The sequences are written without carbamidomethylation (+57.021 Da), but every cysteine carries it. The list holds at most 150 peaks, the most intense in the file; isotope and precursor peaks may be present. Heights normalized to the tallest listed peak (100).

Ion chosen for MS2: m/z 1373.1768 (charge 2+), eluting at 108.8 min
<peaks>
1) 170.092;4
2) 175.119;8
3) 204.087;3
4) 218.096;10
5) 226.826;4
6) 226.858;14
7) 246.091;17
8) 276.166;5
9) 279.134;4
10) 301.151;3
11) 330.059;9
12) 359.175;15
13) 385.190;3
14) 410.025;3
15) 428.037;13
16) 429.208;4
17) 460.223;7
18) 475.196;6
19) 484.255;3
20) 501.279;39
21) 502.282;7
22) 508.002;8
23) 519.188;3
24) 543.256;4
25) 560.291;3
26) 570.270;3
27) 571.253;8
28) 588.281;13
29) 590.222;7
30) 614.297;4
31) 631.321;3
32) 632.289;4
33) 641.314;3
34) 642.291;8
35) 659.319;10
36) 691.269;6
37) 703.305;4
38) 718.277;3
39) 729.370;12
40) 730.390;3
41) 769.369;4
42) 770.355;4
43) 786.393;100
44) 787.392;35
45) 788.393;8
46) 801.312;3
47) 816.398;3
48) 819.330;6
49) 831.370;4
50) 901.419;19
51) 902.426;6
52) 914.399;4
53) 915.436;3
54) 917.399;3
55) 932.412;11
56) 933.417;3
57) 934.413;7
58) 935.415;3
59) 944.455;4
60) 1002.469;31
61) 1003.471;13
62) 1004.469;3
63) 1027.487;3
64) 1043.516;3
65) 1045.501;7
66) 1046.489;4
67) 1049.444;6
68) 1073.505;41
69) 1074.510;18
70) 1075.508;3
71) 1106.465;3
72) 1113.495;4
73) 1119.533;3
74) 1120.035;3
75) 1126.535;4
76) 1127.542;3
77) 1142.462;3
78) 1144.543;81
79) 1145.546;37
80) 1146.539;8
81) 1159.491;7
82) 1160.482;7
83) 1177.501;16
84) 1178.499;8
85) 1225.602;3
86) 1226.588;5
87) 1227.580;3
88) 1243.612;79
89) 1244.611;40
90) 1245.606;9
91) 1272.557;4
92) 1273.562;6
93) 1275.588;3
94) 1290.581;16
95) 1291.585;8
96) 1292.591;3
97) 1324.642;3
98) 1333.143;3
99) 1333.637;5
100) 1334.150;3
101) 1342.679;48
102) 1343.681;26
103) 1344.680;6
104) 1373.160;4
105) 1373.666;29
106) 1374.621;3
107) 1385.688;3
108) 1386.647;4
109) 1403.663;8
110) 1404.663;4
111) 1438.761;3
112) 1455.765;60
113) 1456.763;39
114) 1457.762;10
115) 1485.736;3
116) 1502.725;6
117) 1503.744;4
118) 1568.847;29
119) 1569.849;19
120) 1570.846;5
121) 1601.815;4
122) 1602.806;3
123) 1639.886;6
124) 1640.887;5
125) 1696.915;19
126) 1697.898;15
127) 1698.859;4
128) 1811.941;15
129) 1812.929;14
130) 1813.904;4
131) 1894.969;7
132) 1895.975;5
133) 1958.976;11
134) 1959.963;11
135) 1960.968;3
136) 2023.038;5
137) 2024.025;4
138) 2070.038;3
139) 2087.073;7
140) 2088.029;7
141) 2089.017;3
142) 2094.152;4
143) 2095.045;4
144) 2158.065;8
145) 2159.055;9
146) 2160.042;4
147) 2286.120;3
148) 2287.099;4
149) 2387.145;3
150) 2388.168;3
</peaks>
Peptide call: NMITGAAQM[Oxidation]DGAILVVAATDGPMPQTR
Probability correct: 99%
Calculated mass: 2744.3296 Da
Precursor mass error: +3.5 ppm
Share of listed intensity explained: 79%
Source protein: Elongation factor Tu (tufA, P0A6N3)
Position in protein: 91-117
Taxon: Escherichia coli
Residues the ladder does not order: N1-M2, G5-A6, P22-M23, P24-Q25
Identified fragments: 175.119 -> y1+, 218.096 -> a2+, 246.091 -> b2+, 276.166 -> y2+, 301.151 -> int TGAA, 359.175 -> b3+, 460.223 -> b4+, 484.255 -> y4-NH3+, 501.279 -> y4+, 502.282 -> y4+ M+1, 560.291 -> a6+, 570.270 -> b6-H2O+, 571.253 -> b6-NH3+, 588.281 -> b6+, 631.321 -> a7+, 641.314 -> b7-H2O+, 642.291 -> b7-NH3+, 659.319 -> b7+, 729.370 -> y6+, 769.369 -> b8-H2O+, 770.355 -> b8-NH3+, 786.393 -> y7+, 787.392 -> y7+ M+1, 788.393 -> y7+ M+2, 901.419 -> y8+, 902.426 -> y8+ M+1, 934.413 -> b9+, 935.415 -> b9+ M+1, 1002.469 -> y9+, 1003.471 -> y9+ M+1, 1004.469 -> y9+ M+2, 1049.444 -> b10+, 1073.505 -> y10+, 1074.510 -> y10+ M+1, 1075.508 -> y10+ M+2, 1106.465 -> b11+, 1113.495 -> b12-CH4SO+, 1126.535 -> y11-H2O+, 1127.542 -> y11-H2O+ M+1, 1144.543 -> y11+, 1145.546 -> y11+ M+1, 1146.539 -> y11+ M+2, 1159.491 -> b12-H2O+, 1160.482 -> b12-NH3+, 1177.501 -> b12+, 1178.499 -> b12+ M+1, 1225.602 -> y12-H2O+, 1226.588 -> y12-NH3+, 1243.612 -> y12+, 1244.611 -> y12+ M+1, 1245.606 -> y12+ M+2, 1273.562 -> b13-NH3+, 1290.581 -> b13+, 1291.585 -> b13+ M+1, 1292.591 -> b13+ M+2, 1342.679 -> y13+, 1343.681 -> y13+ M+1, 1344.680 -> y13+ M+2, 1386.647 -> b14-NH3+, 1403.663 -> b14+, 1404.663 -> b14+ M+1, 1455.765 -> y14+, 1456.763 -> y14+ M+1, 1457.762 -> y14+ M+2, 1502.725 -> b15+, 1568.847 -> y15+, 1569.849 -> y15+ M+1, 1570.846 -> y15+ M+2, 1601.815 -> b16+, 1602.806 -> b16+ M+1, 1639.886 -> y16+, 1640.887 -> y16+ M+1, 1696.915 -> y17+, 1811.941 -> y18+, 1894.969 -> y19-CH4SO+, 1895.975 -> y19-CH4SO+ M+1, 1958.976 -> y19+, 1959.963 -> y19+ M+1, 1960.968 -> y19+ M+2, 2023.038 -> y20-CH4SO+, 2024.025 -> y20-CH4SO+ M+1, 2158.065 -> y21+, 2159.055 -> y21+ M+1, 2160.042 -> y21+ M+2, 2286.120 -> y23+

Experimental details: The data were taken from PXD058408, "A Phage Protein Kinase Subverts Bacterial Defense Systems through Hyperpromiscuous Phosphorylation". The sample material stems from Escherichia coli. Sample conditions: material: cells. The protease here was trypsin. The method of fragmentation was HCD.